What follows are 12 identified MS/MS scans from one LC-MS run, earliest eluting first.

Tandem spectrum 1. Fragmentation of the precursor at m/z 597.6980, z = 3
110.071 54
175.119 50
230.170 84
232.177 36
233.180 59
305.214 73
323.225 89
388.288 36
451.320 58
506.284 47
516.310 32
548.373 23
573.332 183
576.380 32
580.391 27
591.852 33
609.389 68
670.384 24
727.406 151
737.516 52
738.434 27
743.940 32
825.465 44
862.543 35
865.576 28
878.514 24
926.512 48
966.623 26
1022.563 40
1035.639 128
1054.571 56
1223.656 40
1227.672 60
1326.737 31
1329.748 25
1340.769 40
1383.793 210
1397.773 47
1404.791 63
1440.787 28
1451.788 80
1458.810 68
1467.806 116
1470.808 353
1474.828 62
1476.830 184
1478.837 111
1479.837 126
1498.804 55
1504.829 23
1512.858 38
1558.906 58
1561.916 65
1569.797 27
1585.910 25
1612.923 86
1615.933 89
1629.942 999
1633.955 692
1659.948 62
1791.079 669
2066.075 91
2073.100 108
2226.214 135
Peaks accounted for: 451.320 -> y1 +K[TMTpro], 609.389 -> y3 +GT, 738.434 -> y4 +E, 825.465 -> y5 +S, 926.512 -> y6 +T, 1054.571 -> y7 +Q, 737.516 -> b1 +[TMTpro]-K[TMTpro], 865.576 -> b2 +Q, 966.623 -> b3 +T, 591.852 -> b5²⁺ +SE, 1340.769 -> b7 +GT, 1035.639 -> b4-H2O, 1791.079 -> parent, 305.214 -> whole tag
Best match: [TMTpro]-K[TMTpro]QTSEGTK[TMTpro] (90%)
Theoretical neutral mass: 1790.0719 Da
Precursor error: +0.1 ppm
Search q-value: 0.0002
From protein: E3 ubiquitin-protein ligase UHRF (Uhrf2, A0ABK0LZ93)
Species: Rattus norvegicus

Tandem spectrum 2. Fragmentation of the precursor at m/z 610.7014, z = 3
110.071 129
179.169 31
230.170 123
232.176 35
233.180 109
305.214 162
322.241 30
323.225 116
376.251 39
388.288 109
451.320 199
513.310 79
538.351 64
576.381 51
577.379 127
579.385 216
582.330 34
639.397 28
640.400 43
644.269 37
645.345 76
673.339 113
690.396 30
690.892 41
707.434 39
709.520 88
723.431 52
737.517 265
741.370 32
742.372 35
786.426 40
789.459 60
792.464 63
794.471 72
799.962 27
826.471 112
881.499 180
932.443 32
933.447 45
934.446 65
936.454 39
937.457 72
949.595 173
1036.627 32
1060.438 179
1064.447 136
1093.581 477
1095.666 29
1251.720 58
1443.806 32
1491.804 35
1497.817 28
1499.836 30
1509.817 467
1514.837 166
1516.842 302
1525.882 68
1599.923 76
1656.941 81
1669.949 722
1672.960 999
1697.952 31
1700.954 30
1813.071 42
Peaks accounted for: 451.320 -> y1 +K[TMTpro], 579.385 -> y2 +Q, 707.434 -> y3 +Q, 794.471 -> y4 +S, 881.499 -> y5 +S, 1093.581 -> y7 +PD, 737.517 -> b1 +[TMTpro]-K[TMTpro], 949.595 -> b3 +PD, 1036.627 -> b4 +S, 1251.720 -> b6 +SQ, 690.396 -> b7²⁺ +Q, 709.520 -> a1, 305.214 -> whole tag, 690.892 -> b7²⁺ 13C
Best match: [TMTpro]-K[TMTpro]PDSSQQK[TMTpro] (99%)
Theoretical neutral mass: 1829.0828 Da
Precursor error: -0.3 ppm
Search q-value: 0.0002

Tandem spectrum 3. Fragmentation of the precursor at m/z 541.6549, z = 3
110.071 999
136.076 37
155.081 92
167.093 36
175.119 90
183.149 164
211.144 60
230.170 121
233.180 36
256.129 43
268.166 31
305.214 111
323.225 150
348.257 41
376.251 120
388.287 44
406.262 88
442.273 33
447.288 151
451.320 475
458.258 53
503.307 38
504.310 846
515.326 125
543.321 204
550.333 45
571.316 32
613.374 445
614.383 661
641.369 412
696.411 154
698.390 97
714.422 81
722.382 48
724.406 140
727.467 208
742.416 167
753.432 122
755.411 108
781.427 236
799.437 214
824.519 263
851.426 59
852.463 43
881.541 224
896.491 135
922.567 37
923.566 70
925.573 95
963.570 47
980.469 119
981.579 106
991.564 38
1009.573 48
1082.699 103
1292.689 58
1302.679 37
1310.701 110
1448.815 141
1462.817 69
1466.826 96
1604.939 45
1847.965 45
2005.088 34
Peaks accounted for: 451.320 -> y1 +K[TMTpro], 614.383 -> y2 +Y, 727.467 -> y3 +L, 824.519 -> y4 +P, 881.541 -> y5 +G, 376.251 -> b1 +[TMTpro]-A, 447.288 -> b2 +A, 504.310 -> b3 +G, 641.369 -> b4 +H, 742.416 -> b5 +T, 799.437 -> b6 +G, 896.491 -> b7 +P, 1009.573 -> b8 +L, 724.406 -> b5-H2O, 781.427 -> b6-H2O, 991.564 -> b8-H2O, 348.257 -> a1, 613.374 -> a4, 714.422 -> a5, 981.579 -> a8, 155.081 -> GP internal, 183.149 -> PL-CO internal, 211.144 -> PL internal, 256.129 -> TGP internal, 268.166 -> GPL internal, 110.071 -> Imm-H, 136.076 -> Imm-Y, 305.214 -> whole tag
Best match: [TMTpro]-AAGHTGPLYK[TMTpro] (99%)
Theoretical neutral mass: 1621.9437 Da
Precursor error: -0.5 ppm
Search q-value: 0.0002
From protein: Angiotensin-converting enzyme (Ace, P47820)
Species: Rattus norvegicus

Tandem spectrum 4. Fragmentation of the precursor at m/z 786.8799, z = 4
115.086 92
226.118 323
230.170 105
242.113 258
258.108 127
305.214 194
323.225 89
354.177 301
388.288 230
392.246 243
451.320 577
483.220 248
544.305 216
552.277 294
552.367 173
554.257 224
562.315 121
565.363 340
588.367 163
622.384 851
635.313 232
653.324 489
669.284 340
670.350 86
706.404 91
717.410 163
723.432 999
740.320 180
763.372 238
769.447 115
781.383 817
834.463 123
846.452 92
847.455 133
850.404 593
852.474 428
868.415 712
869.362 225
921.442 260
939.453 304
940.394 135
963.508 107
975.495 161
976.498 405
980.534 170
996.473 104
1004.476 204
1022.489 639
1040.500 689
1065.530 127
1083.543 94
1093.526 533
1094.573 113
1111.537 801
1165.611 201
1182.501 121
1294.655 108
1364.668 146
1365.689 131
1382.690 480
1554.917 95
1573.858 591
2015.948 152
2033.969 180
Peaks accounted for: 451.320 -> y1 +K[TMTpro], 565.363 -> y2 +N, 622.384 -> y3 +G, 723.432 -> y4 +T, 852.474 -> y5 +E, 980.534 -> y6 +Q, 1094.573 -> y7 +N, 1165.611 -> y8 +A, 1294.655 -> y9 +E, 1365.689 -> y10 +A, 2033.969 -> y16, 392.246 -> b1 +[TMTpro]-S, 552.277 -> b2 +C[Carbamidomethyl], 653.324 -> b3 +T, 781.383 -> b4 +Q, 868.415 -> b5 +S, 939.453 -> b6 +A, 1040.500 -> b7 +T, 1111.537 -> b8 +A, 706.404 -> y4-NH3, 834.463 -> y5-H2O, 963.508 -> y6-NH3, 2015.948 -> y16-H2O, 635.313 -> b3-H2O, 763.372 -> b4-H2O, 850.404 -> b5-H2O, 921.442 -> b6-H2O, 1022.489 -> b7-H2O, 1093.526 -> b8-H2O, 1083.543 -> a8, 226.118 -> PQ internal, 258.108 -> QE internal, 354.177 -> PQQ internal, 483.220 -> PQQE internal, 554.257 -> PQQEA internal, 669.284 -> PQQEAD internal, 305.214 -> whole tag
Best match: [TMTpro]-SC[Carbamidomethyl]TQSATAPQQEADAEANQETGNK[TMTpro] (99%)
Theoretical neutral mass: 3143.4922 Da
Precursor error: -0.6 ppm
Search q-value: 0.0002
From protein: Zinc finger, MYND-type containing 8 (Zmynd8, A0A8I5XZV4)
Species: Rattus norvegicus

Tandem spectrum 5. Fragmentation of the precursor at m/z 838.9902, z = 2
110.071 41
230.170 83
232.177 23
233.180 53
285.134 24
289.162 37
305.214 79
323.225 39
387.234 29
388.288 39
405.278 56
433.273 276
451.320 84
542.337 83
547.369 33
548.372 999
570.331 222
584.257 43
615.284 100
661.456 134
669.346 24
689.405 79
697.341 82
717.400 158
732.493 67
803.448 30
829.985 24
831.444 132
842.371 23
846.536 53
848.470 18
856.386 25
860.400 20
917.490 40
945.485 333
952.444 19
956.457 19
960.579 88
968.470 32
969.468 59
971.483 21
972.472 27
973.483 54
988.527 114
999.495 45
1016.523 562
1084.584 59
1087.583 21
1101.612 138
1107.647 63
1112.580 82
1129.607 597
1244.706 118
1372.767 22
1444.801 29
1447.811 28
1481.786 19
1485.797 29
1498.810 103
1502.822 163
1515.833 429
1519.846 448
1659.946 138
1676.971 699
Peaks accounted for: 451.320 -> y1 +K[TMTpro], 548.372 -> y2 +P, 661.456 -> y3 +L, 732.493 -> y4 +A, 846.536 -> y5 +N, 960.579 -> y6 +N, 1107.647 -> y7 +F, 1244.706 -> y8 +H, 433.273 -> b1 +[TMTpro]-Q, 570.331 -> b2 +H, 717.400 -> b3 +F, 831.444 -> b4 +N, 945.485 -> b5 +N, 1016.523 -> b6 +A, 1129.607 -> b7 +L, 999.495 -> b6-NH3, 1112.580 -> b7-NH3, 405.278 -> a1, 542.337 -> a2, 689.405 -> a3, 803.448 -> a4, 917.490 -> a5, 988.527 -> a6, 1101.612 -> a7, 829.985 -> parent-H2O²⁺, 1676.971 -> parent, 285.134 -> HF internal, 110.071 -> Imm-H, 305.214 -> whole tag
Best match: [TMTpro]-QHFNNALPK[TMTpro] (99%)
Theoretical neutral mass: 1675.9655 Da
Precursor error: +0.2 ppm
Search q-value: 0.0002

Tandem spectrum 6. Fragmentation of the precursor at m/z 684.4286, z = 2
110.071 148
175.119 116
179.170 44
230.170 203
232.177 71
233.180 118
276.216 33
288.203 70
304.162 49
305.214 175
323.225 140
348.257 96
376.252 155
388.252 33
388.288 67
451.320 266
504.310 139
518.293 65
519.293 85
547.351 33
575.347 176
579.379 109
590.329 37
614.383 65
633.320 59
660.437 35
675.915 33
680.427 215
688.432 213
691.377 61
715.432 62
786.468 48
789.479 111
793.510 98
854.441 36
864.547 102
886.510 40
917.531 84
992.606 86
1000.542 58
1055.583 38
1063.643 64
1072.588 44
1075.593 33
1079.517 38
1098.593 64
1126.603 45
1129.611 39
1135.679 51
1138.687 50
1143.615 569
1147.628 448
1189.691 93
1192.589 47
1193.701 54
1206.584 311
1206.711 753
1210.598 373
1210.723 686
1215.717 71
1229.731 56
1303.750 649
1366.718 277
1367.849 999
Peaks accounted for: 451.320 -> y1 +K[TMTpro], 579.379 -> y2 +Q, 680.427 -> y3 +T, 793.510 -> y4 +L, 864.547 -> y5 +A, 992.606 -> y6 +Q, 376.252 -> b1 +[TMTpro]-A, 504.310 -> b2 +Q, 575.347 -> b3 +A, 688.432 -> b4 +L, 789.479 -> b5 +T, 917.531 -> b6 +Q, 388.252 -> y4-H2O²⁺, 348.257 -> a1, 547.351 -> a3, 660.437 -> a4, 675.915 -> parent-NH3²⁺, 1367.849 -> parent, 305.214 -> whole tag
Best match: [TMTpro]-AQALTQK[TMTpro] (99%)
Theoretical neutral mass: 1366.8429 Da
Precursor error: -0.2 ppm
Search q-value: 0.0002
From protein: ATP-dependent zinc metalloprotease YME1L1 (Yme1l1, Q925S8)
Species: Rattus norvegicus

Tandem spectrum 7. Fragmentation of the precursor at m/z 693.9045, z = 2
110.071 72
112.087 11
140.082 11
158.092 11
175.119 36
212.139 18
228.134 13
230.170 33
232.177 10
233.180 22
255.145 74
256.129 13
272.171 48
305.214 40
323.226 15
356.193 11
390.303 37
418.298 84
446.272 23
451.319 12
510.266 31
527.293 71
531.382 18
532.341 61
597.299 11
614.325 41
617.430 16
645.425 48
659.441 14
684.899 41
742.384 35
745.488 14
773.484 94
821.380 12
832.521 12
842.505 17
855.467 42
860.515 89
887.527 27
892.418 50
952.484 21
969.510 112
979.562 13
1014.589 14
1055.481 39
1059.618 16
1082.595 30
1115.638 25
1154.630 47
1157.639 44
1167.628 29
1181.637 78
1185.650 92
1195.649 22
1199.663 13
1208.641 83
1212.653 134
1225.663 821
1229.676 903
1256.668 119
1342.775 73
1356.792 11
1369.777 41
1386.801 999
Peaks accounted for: 175.119 -> y1 +R, 272.171 -> y2 +P, 527.293 -> y5 +PGT, 614.325 -> y6 +S, 742.384 -> y7 +Q, 855.467 -> y8 +L, 969.510 -> y9 +N, 418.298 -> b1 +[TMTpro]-L, 532.341 -> b2 +N, 645.425 -> b3 +L, 773.484 -> b4 +Q, 860.515 -> b5 +S, 1014.589 -> b7 +PG, 1115.638 -> b8 +T, 158.092 -> y1-NH3, 255.145 -> y2-NH3, 356.193 -> y3-NH3, 510.266 -> y5-NH3, 597.299 -> y6-NH3, 952.484 -> y9-NH3, 842.505 -> b5-H2O, 390.303 -> a1, 617.430 -> a3, 745.488 -> a4, 832.521 -> a5, 684.899 -> parent-H2O²⁺, 1386.801 -> parent, 256.129 -> PGT internal, 112.087 -> Imm-R-NH3, 305.214 -> whole tag
Best match: [TMTpro]-LNLQSPGTPR (99%)
Theoretical neutral mass: 1385.7952 Da
Precursor error: -0.5 ppm
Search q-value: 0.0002
From protein: DIS3-like exonuclease 2 (Dis3l2, A0A0G2K6W6)
Species: Rattus norvegicus

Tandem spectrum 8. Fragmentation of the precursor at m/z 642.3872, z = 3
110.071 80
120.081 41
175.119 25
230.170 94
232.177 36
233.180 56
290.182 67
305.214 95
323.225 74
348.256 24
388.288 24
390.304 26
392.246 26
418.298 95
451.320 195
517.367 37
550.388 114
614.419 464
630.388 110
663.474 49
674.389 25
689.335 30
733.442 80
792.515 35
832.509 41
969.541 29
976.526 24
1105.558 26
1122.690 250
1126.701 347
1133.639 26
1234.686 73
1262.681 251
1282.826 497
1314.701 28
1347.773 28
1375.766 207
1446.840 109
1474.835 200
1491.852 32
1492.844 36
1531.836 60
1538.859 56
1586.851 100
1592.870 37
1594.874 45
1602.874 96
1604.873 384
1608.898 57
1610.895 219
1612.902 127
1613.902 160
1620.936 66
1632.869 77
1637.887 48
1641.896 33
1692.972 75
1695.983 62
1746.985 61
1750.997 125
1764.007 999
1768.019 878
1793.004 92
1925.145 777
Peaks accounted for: 451.320 -> y1 +K[TMTpro], 550.388 -> y2 +V, 663.474 -> y3 +L, 792.515 -> y4 +E, 392.246 -> b1 +[TMTpro]-S, 1133.639 -> b7, 1262.681 -> b8 +E, 1375.766 -> b9 +L, 1474.835 -> b10 +V, 630.388 -> b3-NH3, 969.541 -> b6-NH3, 1234.686 -> a8, 1347.773 -> a9, 1446.840 -> a10, 1925.145 -> parent, 120.081 -> Imm-F, 305.214 -> whole tag
Best match: [TMTpro]-SVRPQNFELVK[TMTpro] (90%)
Theoretical neutral mass: 1924.1391 Da
Precursor error: +0.3 ppm
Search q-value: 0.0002

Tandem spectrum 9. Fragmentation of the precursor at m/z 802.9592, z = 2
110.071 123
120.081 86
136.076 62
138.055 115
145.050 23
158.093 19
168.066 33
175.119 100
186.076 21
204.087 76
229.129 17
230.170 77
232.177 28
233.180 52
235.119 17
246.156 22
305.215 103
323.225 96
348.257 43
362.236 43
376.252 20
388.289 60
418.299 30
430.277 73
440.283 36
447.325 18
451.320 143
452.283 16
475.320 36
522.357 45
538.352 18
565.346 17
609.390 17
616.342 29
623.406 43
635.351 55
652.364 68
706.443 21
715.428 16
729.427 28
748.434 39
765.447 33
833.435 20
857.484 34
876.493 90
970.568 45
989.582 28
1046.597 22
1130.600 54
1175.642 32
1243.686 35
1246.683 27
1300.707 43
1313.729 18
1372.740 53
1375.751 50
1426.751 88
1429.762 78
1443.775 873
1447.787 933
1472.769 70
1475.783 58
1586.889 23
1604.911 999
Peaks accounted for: 175.119 -> y1 +R, 246.156 -> y2 +A, 430.277 -> y4 +AL, 616.342 -> y6 +GE, 729.427 -> y7 +L, 857.484 -> y8 +Q, 970.568 -> y9 +L, 1130.600 -> y10 +C[Carbamidomethyl], 1243.686 -> y11 +L, 362.236 -> b1 +[TMTpro]-G, 475.320 -> b2 +L, 635.351 -> b3 +C[Carbamidomethyl], 748.434 -> b4 +L, 876.493 -> b5 +Q, 989.582 -> b6 +L, 1046.597 -> b7 +G, 1175.642 -> b8 +E, 1246.683 -> b9 +A, 158.093 -> y1-NH3, 229.129 -> y2-NH3, 447.325 -> a2, 1604.911 -> parent, 305.215 -> whole tag
Best match: [TMTpro]-GLC[Carbamidomethyl]LQLGEALAR (90%)
Theoretical neutral mass: 1603.9041 Da
Precursor error: -0.1 ppm
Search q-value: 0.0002
From protein: LON peptidase N-terminal domain and ring finger 2 (Lonrf2, D3ZX48)
Species: Rattus norvegicus

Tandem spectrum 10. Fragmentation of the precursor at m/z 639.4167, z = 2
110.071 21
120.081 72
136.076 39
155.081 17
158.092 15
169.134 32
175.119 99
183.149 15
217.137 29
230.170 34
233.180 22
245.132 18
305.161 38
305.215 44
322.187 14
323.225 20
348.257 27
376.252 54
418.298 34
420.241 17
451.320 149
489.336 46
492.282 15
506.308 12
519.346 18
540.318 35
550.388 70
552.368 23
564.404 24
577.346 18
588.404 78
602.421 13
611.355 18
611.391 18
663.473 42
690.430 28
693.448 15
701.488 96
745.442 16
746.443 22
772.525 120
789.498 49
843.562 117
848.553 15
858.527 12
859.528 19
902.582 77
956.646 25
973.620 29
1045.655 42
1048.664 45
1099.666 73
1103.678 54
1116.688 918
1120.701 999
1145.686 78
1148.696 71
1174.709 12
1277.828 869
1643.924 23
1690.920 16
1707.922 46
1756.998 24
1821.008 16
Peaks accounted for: 175.119 -> y1 +R, 322.187 -> y2 +F, 506.308 -> y4 +AI, 577.346 -> y5 +A, 690.430 -> y6 +L, 789.498 -> y7 +V, 902.582 -> y8 +I, 376.252 -> b1 +[TMTpro]-A, 489.336 -> b2 +I, 588.404 -> b3 +V, 701.488 -> b4 +L, 772.525 -> b5 +A, 843.562 -> b6 +A, 956.646 -> b7 +I, 158.092 -> y1-NH3, 305.161 -> y2-NH3, 348.257 -> a1, 1277.828 -> parent, 120.081 -> Imm-F, 305.215 -> whole tag
Best match: [TMTpro]-AIVLAAIFR (99%)
Theoretical neutral mass: 1276.8192 Da
Precursor error: -0.3 ppm
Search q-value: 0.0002
From protein: ATP-dependent RNA helicase DHX30 (Dhx30, Q5BJS0)
Species: Rattus norvegicus

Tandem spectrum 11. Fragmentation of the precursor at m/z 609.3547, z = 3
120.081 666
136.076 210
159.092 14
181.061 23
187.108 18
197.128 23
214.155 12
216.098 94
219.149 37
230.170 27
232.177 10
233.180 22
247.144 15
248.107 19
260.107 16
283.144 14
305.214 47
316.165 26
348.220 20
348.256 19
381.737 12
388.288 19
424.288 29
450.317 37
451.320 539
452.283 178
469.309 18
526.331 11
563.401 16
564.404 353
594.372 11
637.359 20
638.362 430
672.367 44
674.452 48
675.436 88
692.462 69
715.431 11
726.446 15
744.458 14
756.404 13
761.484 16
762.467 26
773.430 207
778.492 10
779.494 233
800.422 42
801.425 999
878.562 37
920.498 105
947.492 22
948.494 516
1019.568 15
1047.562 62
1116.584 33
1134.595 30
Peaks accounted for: 451.320 -> y1 +K[TMTpro], 564.404 -> y2 +L, 692.462 -> y3 +Q, 779.494 -> y4 +S, 878.562 -> y5 +V, 452.283 -> b1 +[TMTpro]-F, 638.362 -> b2 +W, 801.425 -> b3 +Y, 948.494 -> b4 +F, 1047.562 -> b5 +V, 1134.595 -> b6 +S, 674.452 -> y3-H2O, 675.436 -> y3-NH3, 761.484 -> y4-H2O, 762.467 -> y4-NH3, 381.737 -> y4-NH3²⁺, 1116.584 -> b6-H2O, 424.288 -> a1, 773.430 -> a3, 920.498 -> a4, 1019.568 -> a5, 187.108 -> VS internal, 216.098 -> SQ internal, 219.149 -> FV-CO internal, 247.144 -> FV internal, 120.081 -> Imm-F, 136.076 -> Imm-Y, 159.092 -> Imm-W, 305.214 -> whole tag
Best match: [TMTpro]-FWYFVSQLK[TMTpro] (99%)
Theoretical neutral mass: 1825.0424 Da
Precursor error: -0.1 ppm
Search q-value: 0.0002

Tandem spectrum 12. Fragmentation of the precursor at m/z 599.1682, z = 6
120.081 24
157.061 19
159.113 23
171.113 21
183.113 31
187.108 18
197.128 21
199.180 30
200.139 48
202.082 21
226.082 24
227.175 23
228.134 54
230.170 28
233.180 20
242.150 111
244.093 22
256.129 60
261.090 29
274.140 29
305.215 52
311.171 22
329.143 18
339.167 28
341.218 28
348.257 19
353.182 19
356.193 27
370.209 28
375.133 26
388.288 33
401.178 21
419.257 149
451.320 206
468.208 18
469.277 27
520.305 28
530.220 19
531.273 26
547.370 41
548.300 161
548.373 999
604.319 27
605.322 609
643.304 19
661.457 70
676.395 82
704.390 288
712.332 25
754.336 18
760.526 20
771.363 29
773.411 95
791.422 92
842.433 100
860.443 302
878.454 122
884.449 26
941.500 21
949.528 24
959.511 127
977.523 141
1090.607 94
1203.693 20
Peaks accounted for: 451.320 -> y1 +K[TMTpro], 548.373 -> y2 +P, 661.457 -> y3 +L, 760.526 -> y4 +V, 419.257 -> b1 +[TMTpro]-N, 548.300 -> b2 +E, 605.322 -> b3 +G, 704.390 -> b4 +V, 791.422 -> b5 +S, 878.454 -> b6 +S, 977.523 -> b7 +V, 1090.607 -> b8 +L, 1203.693 -> b9 +L, 531.273 -> b2-NH3, 773.411 -> b5-H2O, 860.443 -> b6-H2O, 959.511 -> b7-H2O, 520.305 -> a2, 676.395 -> a4, 949.528 -> a7, 159.113 -> VS-CO internal, 171.113 -> LG internal, 187.108 -> VS internal, 199.180 -> LL-CO internal, 200.139 -> NI-CO internal, 202.082 -> SN internal, 226.082 -> EN-H2O internal, 227.175 -> LL internal, 228.134 -> NI internal, 242.150 -> QL internal, 244.093 -> EN internal, 256.129 -> VSS-H2O internal, 261.090 -> ME internal, 274.140 -> VSS internal, 329.143 -> AEQ internal, 341.218 -> IQV internal, 356.193 -> NIGA internal, 370.209 -> GAIQ internal, 375.133 -> MEN internal, 305.215 -> whole tag
Best match: [TMTpro]-NEGVSSVLLGASNAEQLMENIGAIQVLPK[TMTpro] (90%)
Theoretical neutral mass: 3588.9682 Da
Precursor error: -0.7 ppm
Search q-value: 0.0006
From protein: Voltage-gated potassium channel subunit beta-2 (Kcnab2, P62483)
Species: Rattus norvegicus

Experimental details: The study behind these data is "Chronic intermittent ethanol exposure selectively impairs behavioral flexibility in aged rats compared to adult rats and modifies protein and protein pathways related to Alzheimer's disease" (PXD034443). Material from Rattus norvegicus was analysed. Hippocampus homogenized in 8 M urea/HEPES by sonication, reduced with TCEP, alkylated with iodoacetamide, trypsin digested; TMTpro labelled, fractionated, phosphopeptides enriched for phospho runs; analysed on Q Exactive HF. The sample: material: hippocampus; time: aged (70 weeks old at start); tmt mix: ethanol gavage and water gavage rats; fraction: 10. Digestion of the proteins employed trypsin. The mass spectrometer used for acquisition was Q Exactive HF.